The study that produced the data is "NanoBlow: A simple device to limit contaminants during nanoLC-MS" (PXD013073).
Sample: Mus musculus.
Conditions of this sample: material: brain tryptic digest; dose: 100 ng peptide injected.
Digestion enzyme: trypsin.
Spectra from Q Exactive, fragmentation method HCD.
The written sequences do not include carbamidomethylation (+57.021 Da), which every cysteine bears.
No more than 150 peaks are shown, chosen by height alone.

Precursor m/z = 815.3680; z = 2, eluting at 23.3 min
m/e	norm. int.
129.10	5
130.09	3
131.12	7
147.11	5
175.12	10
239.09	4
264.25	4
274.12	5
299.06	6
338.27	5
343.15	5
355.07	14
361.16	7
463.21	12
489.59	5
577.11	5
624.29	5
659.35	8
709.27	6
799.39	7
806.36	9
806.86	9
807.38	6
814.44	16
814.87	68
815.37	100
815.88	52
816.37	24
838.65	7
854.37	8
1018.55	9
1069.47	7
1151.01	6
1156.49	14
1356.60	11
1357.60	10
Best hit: LCSLSSQTESSSSEK
Match confidence: 99%
PTMs: only the fixed ones | Formula: C63H108N18O30S | Precursor error: +0.9 ppm | Explained intensity: 53% | Cleavages seen: 7 of 14 | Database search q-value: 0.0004 | Protein match: HECT domain E3 ubiquitin protein ligase 4 (Hectd4, E9Q2E4) | Precursor neutral mass: 1628.721 Da | Stretches of unproven order: L1-C2, S6-Q7, T8-E9, S10-E14
Assigned peaks:
y_1-H2O	129.10
y_1-NH3	130.09
y_1	147.11
b_2	274.12
b_3-H2O	343.15
b_3	361.16
y_6	624.29
prec-H2O²⁺	806.36
prec-H2O²⁺ M+1	806.86
prec²⁺	815.37
prec²⁺ M+1	815.88
y_8	854.37
y_10	1069.47
y_11	1156.49
y_13	1356.60
y_13 M+1	1357.60